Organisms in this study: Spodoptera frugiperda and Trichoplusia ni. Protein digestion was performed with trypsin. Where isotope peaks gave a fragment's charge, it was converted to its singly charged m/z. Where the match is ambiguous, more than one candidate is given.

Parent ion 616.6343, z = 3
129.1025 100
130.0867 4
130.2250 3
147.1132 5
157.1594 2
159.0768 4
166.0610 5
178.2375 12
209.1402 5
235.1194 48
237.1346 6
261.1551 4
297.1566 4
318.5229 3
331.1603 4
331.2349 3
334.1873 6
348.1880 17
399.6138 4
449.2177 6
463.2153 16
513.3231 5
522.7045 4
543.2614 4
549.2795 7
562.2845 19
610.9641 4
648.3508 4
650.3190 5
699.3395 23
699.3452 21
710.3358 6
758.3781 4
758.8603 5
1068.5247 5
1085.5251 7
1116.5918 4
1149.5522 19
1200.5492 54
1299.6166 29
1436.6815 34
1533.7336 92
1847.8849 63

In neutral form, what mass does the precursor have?
It is 1846.881 Da, since (m/z − 1.00728) × 3 gives that value.

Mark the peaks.
129.1025 [y1-H2O] | 130.0867 [y1-NH3] | 147.1132 [y1] | 159.0768 [a2] | 209.1402 [int HV-CO] | 235.1194 [int PH] | 237.1346 [int HV] | 261.1551 [y2] | 297.1566 [b3-H2O] | 331.1603 [y3-NH3] | 334.1873 [int PHV] | 348.1880 [y3] | 449.2177 [int PHVN[Deamidated]] | 463.2153 [y4] | 543.2614 [y10++] | 549.2795 [b5] | 562.2845 [y5] | 610.9641 [p-NH3+++] | 648.3508 [b6] | 650.3190 [y12++] | 699.3395 [y6] | 710.3358 [y13-NH3++] | 758.8603 [y14-NH3++] | 1085.5251 [y10] | 1149.5522 [b11] | 1200.5492 [y11] | 1299.6166 [y12] | 1436.6815 [y13] | 1533.7336 [y14] | 1847.8849 [p]

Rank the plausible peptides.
{"DAKPHVN[Deamidated]GDTLHVDSNK": 0.99}

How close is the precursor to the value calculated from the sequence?
Theoretical m/z 616.6343; mass error +0.1 ppm.

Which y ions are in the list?
y1, y2, y3, y4, y5, y6, y10, y11, y12, y13 and y14.

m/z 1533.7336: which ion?
The peak at m/z 1533.7336 is assigned to y14, which represents the last 14 residues (PHVNGDTLHVDSNK), charge 1+.

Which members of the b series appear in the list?
b5, b6 and b11.